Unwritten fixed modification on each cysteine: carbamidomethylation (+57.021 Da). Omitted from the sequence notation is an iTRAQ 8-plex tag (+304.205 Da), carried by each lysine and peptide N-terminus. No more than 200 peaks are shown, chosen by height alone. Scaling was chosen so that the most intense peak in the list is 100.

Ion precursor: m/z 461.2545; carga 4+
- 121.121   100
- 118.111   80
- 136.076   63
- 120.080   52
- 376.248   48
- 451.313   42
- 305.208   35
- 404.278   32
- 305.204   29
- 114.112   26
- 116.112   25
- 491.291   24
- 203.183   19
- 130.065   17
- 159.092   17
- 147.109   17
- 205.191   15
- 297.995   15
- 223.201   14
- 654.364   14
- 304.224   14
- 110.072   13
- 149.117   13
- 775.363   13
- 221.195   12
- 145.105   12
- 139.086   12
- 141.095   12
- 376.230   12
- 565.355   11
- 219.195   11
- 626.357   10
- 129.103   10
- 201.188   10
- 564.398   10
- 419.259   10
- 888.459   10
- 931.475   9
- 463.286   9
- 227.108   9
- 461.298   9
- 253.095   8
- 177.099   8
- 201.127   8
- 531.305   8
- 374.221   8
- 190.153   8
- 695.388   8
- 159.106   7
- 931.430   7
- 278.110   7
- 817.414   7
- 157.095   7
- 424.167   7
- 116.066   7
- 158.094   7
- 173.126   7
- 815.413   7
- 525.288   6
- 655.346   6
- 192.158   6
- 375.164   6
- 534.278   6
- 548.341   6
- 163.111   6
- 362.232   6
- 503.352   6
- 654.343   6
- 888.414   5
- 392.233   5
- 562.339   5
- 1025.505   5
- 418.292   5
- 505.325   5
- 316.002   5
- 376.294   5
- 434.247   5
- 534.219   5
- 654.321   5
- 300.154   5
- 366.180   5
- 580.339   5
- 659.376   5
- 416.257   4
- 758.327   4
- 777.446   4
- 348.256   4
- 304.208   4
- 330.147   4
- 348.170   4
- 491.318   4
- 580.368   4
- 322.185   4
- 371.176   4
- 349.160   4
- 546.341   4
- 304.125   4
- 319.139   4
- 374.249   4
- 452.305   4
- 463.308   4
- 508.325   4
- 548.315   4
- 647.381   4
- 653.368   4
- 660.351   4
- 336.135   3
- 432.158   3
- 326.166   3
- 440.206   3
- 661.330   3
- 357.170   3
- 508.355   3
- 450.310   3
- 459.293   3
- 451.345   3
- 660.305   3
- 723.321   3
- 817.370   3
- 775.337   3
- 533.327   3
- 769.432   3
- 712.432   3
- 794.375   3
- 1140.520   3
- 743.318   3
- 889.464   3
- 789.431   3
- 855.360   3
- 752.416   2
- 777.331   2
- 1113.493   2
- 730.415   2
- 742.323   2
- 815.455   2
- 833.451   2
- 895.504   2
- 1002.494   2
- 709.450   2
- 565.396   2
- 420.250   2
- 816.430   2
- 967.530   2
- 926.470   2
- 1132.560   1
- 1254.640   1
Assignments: y1 at 451.313, y2 at 565.355, y3 at 712.432, b1 at 491.291, b2 at 654.364, b3 at 817.414, b4 at 931.475, b5 at 1002.494, y2-NH3 at 548.341, y3-NH3 at 695.388, y4-NH3 at 752.416, a2 at 626.357, a3 at 789.431, internal GFN at 319.139, Y immonium at 136.076, W immonium at 159.092, reporter at 114.112, reporter at 116.112, reporter at 118.111, reporter at 121.121
Best candidate: WYYNAAGFNK - 90%
Calculated mass: 1840.9722 Da | Precursor error: +9.1 ppm | Cleavages seen: 8 of 9 | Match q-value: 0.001 | From protein: Cytochrome b-c1 complex subunit 7 (UQCRB, A0ABI7YQP3) | Residues: 20-29 | Taxon: Felis catus | Observed mass: 1840.989 Da | Stretches of unproven order: A6-G7

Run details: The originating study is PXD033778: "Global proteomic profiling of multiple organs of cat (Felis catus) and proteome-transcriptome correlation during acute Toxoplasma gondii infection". Sample organism: Felis catus. The sample: time: 7 days post-infection. The protease here was trypsin. The instrument in this experiment was TripleTOF 5600.